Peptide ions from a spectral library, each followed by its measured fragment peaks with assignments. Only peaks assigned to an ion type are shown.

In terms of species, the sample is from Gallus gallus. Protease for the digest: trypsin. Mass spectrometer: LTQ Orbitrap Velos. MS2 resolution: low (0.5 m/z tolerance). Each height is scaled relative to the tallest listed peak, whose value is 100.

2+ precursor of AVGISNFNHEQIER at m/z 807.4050
417.28; 9.4 (y3)
545.34; 22.2 (y4)
546.27; 6.3 (y4 M+1)
593.98; 12.8 (y9^2)
637.50; 52.7 (y10^2)
674.36; 36.2 (y5)
675.40; 10.1 (y5 M+1)
685.01; 10.0 (y11-H2O^2)
694.02; 17.7 (y11^2)
722.57; 100.0 (y12^2)
771.98; 20.5 (y13^2)
811.46; 16.9 (y6)
812.52; 7.3 (y6 M+1)
908.52; 9.2 (y7-NH3)
925.47; 54.6 (y7)
926.51; 24.3 (y7 M+1)
940.51; 8.6 (b9)
941.54; 5.3 (b9 M+1)
1052.55; 7.9 (b10-NH3)
1069.47; 10.8 (b10)
1070.36; 7.3 (b10 M+1)
1072.50; 29.5 (y8)
1073.53; 17.2 (y8 M+1)
1186.52; 23.9 (y9)
1187.54; 10.3 (y9 M+1)
1197.49; 9.2 (b11)
1198.60; 6.9 (b11 M+1)
1255.74; 6.3 (y10-H2O)
1273.62; 53.9 (y10)
1274.59; 38.8 (y10 M+1)
1310.64; 5.1 (b12)
1439.63; 6.0 (b13)
1440.71; 5.3 (b13 M+1)
1443.64; 6.6 (y12)
Confidence: 0.99

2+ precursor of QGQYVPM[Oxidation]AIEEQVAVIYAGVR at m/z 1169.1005
559.23; 6.3 (b5-NH3)
565.21; 8.1 (y5)
576.25; 9.8 (b5)
678.45; 6.8 (y6)
777.46; 8.1 (y7)
848.58; 11.1 (y8)
849.76; 6.6 (y8 M+1)
874.45; 3.4 (b8-NH3)
881.51; 8.8 (y16^2)
1076.81; 7.3 (y19^2)
1204.84; 12.6 (y11)
1333.82; 16.2 (y12)
1334.68; 8.5 (y12 M+1)
1518.02; 4.7 (y14)
1542.76; 4.0 (b14-H2O)
1560.93; 5.5 (b14)
1659.80; 4.5 (b15)
1761.95; 100.0 (y16)
1762.98; 22.3 (y16 M+1)
1772.89; 7.2 (b16)
Confidence: 0.99